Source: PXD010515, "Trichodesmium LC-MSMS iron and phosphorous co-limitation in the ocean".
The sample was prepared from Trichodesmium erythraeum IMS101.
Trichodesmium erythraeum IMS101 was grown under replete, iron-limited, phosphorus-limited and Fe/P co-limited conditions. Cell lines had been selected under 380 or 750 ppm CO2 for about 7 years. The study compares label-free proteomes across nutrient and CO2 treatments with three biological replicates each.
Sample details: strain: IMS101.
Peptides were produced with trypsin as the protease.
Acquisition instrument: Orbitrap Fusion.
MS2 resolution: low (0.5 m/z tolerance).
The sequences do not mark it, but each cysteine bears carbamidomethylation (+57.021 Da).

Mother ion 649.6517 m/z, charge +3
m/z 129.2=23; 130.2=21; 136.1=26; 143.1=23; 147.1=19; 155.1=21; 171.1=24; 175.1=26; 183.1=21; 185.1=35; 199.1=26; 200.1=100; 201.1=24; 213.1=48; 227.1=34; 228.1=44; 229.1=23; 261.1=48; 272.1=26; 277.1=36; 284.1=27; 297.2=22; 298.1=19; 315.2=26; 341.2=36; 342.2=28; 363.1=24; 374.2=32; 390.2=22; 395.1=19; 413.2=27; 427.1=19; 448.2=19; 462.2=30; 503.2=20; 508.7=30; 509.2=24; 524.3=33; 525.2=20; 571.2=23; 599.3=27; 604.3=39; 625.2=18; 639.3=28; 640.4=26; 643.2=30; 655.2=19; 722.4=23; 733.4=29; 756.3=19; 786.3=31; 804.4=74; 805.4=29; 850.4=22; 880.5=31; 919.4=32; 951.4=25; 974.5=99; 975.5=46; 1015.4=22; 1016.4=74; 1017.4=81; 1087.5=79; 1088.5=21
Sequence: NLINSLM[Oxidation]EPGEETELNK
Estimated confidence: 0.99
Modifications: oxidation on M7 | Monoisotopic mass: 1945.9303 Da | Mass error: +1.5 ppm | Intensity explained: 25% | Bond coverage: 11 of 16 | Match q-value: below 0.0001 | Protein match: Methyltransferase type 12 (Tery_1776, Q114N9) | Protein positions: 260-276 | Observed mass: 1945.933 Da | Residues the ladder does not order: N1-L2, N4-L6, M7-E8, G10-E11
What each peak is: 147.1 is y1, 200.1 is a2, 228.1 is b2, 261.1 is y2, 341.2 is b3, 374.2 is y3, 503.2 is y4, 508.7 is y9(2+), 604.3 is y5, 655.2 is b6, 733.4 is y6, 919.4 is y8, 1016.4 is y9